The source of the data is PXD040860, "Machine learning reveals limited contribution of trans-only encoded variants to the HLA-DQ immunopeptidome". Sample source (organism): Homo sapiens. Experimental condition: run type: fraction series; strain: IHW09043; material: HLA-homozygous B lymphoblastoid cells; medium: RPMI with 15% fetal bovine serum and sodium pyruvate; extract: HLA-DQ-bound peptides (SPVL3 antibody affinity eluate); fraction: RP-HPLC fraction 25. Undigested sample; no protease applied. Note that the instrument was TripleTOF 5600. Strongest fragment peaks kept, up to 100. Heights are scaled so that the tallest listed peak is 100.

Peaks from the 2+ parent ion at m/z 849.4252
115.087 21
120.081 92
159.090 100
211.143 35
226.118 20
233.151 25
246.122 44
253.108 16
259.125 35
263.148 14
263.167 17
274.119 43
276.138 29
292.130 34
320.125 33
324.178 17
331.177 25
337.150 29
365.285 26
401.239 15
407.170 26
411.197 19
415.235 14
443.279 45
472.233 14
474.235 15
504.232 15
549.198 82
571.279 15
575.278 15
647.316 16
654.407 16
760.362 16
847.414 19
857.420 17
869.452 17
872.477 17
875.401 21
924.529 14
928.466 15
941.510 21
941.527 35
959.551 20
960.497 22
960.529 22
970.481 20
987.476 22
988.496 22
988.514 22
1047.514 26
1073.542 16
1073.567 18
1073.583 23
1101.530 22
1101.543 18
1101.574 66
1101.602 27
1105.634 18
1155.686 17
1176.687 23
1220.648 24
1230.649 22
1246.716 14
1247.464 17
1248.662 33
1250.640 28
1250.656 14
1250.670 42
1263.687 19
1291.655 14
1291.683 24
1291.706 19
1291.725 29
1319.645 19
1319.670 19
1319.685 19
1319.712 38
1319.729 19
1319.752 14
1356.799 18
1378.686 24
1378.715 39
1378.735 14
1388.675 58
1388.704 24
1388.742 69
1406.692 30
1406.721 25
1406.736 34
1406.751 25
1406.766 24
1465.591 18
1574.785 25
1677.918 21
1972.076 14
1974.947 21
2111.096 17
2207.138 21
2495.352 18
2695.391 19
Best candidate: DGFQPSRSIIFASWS
Reliability: 99%
Competing matches: n/a
Molecular formula: C78H112N20O23; Theoretical neutral mass: 1696.8209 Da; Precursor mass error: +8.8 ppm; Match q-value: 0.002; Protein: Transferrin receptor protein 1 (TFRC, P02786); Protein positions: 440-454; Protein's organism: Homo sapiens; Order not shown by the fragments: D1-F3, P5-S8, F11-A12, W14-S15
Labelled peaks:
imm F 120.081
imm W 159.090
y2-18 274.119
y2 292.130
b3 320.125
int. SRS 331.177
a8 847.414
b8 875.401
a9 960.497
b9-18 970.481
b9 988.496
a10 1073.583
b10 1101.574
y11 1250.656
a12 1291.683
b12 1319.670
y12 1378.715
b13-18 1388.704
b13 1406.692
b14-18 1574.785